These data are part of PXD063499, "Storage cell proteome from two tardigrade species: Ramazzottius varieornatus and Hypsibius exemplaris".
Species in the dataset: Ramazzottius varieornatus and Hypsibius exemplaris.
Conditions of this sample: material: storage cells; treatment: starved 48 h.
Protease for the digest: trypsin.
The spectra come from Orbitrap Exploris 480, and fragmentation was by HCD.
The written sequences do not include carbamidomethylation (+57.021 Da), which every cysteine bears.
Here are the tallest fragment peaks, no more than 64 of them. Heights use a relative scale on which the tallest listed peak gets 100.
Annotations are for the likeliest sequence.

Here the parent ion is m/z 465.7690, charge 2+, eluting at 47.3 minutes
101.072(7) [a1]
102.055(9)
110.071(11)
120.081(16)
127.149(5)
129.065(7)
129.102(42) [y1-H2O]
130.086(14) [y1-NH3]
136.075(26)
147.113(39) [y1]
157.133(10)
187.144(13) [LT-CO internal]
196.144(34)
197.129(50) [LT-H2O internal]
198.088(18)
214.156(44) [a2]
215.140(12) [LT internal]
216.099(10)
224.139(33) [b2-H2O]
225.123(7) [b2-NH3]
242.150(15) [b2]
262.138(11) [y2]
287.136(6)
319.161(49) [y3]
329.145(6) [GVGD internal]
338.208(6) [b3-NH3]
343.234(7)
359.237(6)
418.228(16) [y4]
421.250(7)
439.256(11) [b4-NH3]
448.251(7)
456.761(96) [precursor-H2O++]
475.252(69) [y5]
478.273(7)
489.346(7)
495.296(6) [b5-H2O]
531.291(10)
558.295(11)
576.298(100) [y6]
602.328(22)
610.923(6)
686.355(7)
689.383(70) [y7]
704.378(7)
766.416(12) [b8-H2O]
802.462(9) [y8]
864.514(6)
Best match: QLLTGVGDK
P(correct): 99%
Runners-up: none
Modified residues: none
Chemical formula: C40H71N11O14
Error: +5.6 ppm
Matched intensity: 74%
Bonds covered: 8 of 8
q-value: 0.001
Residues the ladder does not order: none